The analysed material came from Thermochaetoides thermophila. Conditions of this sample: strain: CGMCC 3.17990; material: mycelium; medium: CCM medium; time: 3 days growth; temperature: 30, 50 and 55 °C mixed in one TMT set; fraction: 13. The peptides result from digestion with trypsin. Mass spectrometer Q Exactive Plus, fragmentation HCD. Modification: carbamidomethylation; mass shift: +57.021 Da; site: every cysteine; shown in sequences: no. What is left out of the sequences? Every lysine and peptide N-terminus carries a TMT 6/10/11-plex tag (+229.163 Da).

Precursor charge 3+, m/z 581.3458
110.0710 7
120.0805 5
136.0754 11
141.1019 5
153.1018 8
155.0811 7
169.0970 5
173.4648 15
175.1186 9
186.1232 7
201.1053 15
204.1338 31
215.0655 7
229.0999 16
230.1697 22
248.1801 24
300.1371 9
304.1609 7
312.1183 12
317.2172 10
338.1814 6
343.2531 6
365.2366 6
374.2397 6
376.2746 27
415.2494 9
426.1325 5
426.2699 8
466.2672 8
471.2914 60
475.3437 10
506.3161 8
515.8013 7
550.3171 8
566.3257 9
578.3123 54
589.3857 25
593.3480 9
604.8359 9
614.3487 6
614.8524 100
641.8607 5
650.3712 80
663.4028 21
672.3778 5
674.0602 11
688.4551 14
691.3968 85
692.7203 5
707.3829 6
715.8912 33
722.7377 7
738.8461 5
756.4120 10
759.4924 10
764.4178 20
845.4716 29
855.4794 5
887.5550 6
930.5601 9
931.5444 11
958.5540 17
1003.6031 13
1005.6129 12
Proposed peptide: LYSYVQAVNVK
Certainty: 99%
Modifications: only the fixed ones
Elemental formula: C76[13C]8H134N16[15N]2O21
Mass error: -1.4 ppm
Share of listed intensity explained: 16%
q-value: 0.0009
Source protein: Putative 60S ribosomal protein (CTHT_0059140, G0SD68)
Position in protein: 97-107
Neutral mass: 1741.016 Da
Order not shown by the fragments: none
Peak annotations: 376.2746 -> y1+, 475.3437 -> y2+, 589.3857 -> y3+, 688.4551 -> y4+, 759.4924 -> y5+, 887.5550 -> y6+, 343.2531 -> b1+, 506.3161 -> b2+, 593.3480 -> b3+, 756.4120 -> b4+, 855.4794 -> b5+, 136.0754 -> immonium Y, 230.1697 -> cleaved tag